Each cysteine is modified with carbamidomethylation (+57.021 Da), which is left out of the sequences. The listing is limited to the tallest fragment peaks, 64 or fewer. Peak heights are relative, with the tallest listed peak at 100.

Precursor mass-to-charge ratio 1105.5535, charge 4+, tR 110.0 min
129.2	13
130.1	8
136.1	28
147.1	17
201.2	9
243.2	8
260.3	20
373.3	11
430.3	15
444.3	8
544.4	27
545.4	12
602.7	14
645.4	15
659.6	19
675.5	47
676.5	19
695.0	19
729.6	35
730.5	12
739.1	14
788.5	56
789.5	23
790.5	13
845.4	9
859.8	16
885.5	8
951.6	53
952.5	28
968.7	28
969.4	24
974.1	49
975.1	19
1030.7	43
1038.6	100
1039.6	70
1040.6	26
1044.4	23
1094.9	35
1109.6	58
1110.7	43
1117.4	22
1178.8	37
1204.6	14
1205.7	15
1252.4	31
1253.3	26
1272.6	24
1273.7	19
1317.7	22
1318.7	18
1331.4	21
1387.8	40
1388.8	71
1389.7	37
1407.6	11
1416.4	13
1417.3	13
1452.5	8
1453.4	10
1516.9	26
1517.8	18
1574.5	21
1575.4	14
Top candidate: AESLQVTRGDFLASLENDIKPAFGTNQEDYASYIMNGIIK
Reliability: secure, 99%
Modified residues: none | Molecular formula: C195H304N50O65S | Calculated mass: 4418.1740 Da | Cleavages seen: 25 of 39 | Protein: Vesicle-fusing ATPase (Nsf, P46460) | Residues: 470-509 | Species: Mus musculus | Observed mass: 4418.185 Da | Order taken from the database: A1-R8, G9-F11, S14-L15, N17-D18, P21-A22, G24-T25, N26-Q27
Fragment ions:
m/z 147.1: y1
m/z 260.3: y2
m/z 373.3: y3
m/z 430.3: y4
m/z 544.4: y5
m/z 675.5: y6
m/z 788.5: y7
m/z 951.6: y8
m/z 1038.6: y9
m/z 1109.6: y10
m/z 1272.6: y11
m/z 1387.8: y12
m/z 1416.4: y25++
m/z 885.5: b8
m/z 1204.6: b11
m/z 1317.7: b12
m/z 659.6: b12++
m/z 1388.8: b13
m/z 695.0: b13++
m/z 859.8: b16++
m/z 974.1: b18++
m/z 1030.7: b19++
m/z 1094.9: b20++
m/z 1178.8: b22++
m/z 1252.4: b23++
m/z 1331.4: b25++
m/z 1452.5: b27++
m/z 968.7: b27+++
m/z 1574.5: b29++
m/z 129.2: y1-H2O
m/z 243.2: y2-NH3
m/z 201.2: b2 or b4++
m/z 729.6: b7 or b14-H2O++
m/z 1516.9: y13 or b28++
m/z 136.1: Y immonium
m/z 545.4: y5 13C
m/z 676.5: y6 13C
m/z 789.5: y7 13C
m/z 952.5: y8 13C
m/z 1039.6: y9 13C
m/z 1110.7: y10 13C
m/z 1273.7: y11 13C
m/z 1318.7: b12 13C
m/z 1389.7: b13 13C

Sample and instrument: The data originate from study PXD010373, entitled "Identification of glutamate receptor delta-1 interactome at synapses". This one is from Mus musculus. Sample details: strain: Swiss; material: brain synaptic membrane fraction; time: postnatal day 15; extract: immunoprecipitation, on-bead tryptic digest. Digestion was done with trypsin. Acquired on Orbitrap Fusion Lumos with HCD. The fragment scans are low resolution (about ±0.5 m/z).